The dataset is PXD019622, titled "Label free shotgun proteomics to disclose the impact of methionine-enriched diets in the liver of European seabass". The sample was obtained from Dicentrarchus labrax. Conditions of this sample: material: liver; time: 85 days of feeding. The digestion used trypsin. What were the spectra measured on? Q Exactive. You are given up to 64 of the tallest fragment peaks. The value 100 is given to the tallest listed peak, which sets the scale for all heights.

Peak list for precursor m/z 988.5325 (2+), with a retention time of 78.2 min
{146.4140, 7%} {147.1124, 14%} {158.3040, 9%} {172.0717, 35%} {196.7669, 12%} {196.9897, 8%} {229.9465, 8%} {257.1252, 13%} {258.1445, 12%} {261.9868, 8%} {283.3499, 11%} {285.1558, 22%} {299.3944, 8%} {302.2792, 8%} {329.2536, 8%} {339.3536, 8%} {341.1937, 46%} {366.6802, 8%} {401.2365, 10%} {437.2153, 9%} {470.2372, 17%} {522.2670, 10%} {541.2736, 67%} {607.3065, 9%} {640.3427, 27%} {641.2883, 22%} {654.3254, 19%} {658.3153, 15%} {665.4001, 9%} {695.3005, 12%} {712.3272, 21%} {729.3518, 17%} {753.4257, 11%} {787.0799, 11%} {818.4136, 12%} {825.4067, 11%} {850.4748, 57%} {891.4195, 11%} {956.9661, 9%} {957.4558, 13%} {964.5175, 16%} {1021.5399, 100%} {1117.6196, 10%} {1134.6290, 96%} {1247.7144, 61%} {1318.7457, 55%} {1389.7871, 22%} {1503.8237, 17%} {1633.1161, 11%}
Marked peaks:
1021.5399  y10
1134.6290  y11
541.2736  y5
1247.7144  y12
850.4748  y8
1318.7457  y13
341.1937  y3
172.0717  b2
640.3427  y6
1389.7871  y14
285.1558  b3
641.2883  b7-17
712.3272  b8-17
729.3518  b8
470.2372  y4
1503.8237  y15
964.5175  y9
658.3153  b7
147.1124  y1
257.1252  int NAA
753.4257  y7
825.4067  b9-17
437.2153  int VAEH
Sequences that fit:
  GNLSTNAAILGNPLVAEHGK [99%]
Monoisotopic mass: 1975.0487 Da; Mass error: +0.9 ppm; Share of listed intensity explained: 75%; Cleavages seen: 16 of 19; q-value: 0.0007; Precursor neutral mass: 1975.050 Da; Residues the ladder does not order: G1-N2, S4-T5, H18-G19